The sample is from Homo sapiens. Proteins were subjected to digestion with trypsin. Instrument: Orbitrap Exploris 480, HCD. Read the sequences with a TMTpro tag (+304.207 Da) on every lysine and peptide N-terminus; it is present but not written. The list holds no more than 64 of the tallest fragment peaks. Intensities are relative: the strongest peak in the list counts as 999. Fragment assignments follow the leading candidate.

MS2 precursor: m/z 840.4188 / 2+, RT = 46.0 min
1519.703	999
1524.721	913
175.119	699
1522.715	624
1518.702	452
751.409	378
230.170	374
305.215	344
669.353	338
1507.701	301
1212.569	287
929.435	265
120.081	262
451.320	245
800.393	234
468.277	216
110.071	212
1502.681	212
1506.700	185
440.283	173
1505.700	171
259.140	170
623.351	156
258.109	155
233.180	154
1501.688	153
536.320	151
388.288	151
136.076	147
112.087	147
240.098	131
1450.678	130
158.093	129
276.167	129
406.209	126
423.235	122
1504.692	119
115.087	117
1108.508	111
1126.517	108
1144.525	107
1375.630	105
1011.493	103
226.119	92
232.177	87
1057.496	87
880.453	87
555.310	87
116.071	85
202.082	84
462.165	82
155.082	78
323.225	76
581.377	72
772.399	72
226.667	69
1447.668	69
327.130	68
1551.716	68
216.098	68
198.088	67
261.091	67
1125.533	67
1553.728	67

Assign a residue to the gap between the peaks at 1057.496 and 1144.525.
The gap comes to 87.029. The residue that fits is serine (S), residue mass 87.032.

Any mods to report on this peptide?
No, nothing to report.

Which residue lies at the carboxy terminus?
Arginine (R).

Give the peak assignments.
  175.119 y1 +R
  276.167 y2 +T
  423.235 y3 +F
  536.320 y4 +L
  623.351 y5 +S
  751.409 y6 +Q
  880.453 y7 +E
  1011.493 y8 +M
  1125.533 y9 +N
  1212.569 y10 +S
  468.277 b1 +Y
  555.310 b2 +S
  669.353 b3 +N
  800.393 b4 +M
  929.435 b5 +E
  1057.496 b6 +Q
  1144.525 b7 +S
  158.093 y1-17
  259.140 y2-17
  406.209 y3-17
  1108.508 y9-17
  1126.517 b7-18
  440.283 a1
  772.399 a4
  462.165 internal SNME
  112.087 imm(R-17)
  120.081 imm(F)
  136.076 imm(Y)
  305.215 intact tag

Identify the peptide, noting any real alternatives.
YSNMEQSLFTR (99%)